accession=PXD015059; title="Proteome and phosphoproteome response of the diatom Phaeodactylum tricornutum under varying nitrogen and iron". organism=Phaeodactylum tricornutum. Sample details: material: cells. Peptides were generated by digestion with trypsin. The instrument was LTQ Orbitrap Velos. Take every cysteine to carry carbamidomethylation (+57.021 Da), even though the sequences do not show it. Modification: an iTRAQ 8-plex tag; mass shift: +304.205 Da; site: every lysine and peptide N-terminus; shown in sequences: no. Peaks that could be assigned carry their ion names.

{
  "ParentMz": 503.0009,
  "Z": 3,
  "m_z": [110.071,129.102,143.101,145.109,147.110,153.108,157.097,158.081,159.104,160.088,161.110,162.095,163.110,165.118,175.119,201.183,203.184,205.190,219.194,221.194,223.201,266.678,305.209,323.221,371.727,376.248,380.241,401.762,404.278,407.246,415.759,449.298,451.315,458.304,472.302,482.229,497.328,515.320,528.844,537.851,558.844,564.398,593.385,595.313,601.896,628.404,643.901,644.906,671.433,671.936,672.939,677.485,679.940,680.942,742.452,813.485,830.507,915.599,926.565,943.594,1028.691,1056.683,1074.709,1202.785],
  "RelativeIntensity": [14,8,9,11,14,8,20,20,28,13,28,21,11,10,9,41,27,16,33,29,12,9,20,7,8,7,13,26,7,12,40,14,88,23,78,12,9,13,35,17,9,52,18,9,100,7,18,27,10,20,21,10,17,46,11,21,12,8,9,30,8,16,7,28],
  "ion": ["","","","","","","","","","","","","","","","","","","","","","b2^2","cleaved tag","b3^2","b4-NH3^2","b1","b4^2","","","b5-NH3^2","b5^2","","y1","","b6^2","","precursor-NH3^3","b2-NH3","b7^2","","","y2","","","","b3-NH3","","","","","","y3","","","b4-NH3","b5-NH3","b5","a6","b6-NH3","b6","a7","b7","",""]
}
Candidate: ARLNALIK
ID confidence: secure
Formula: C54[13C]14H123N19[15N]2O16
Monoisotopic mass: 1505.9867 Da
Intensity explained: 39%
Bonds covered: 7 of 7
Protein match: Band 7 domain-containing protein (PTTT1_LOCUS1349, A0A8J9SD25)
Location: 170-177
Taxon: Phaeodactylum tricornutum
Measured neutral mass: 1505.981 Da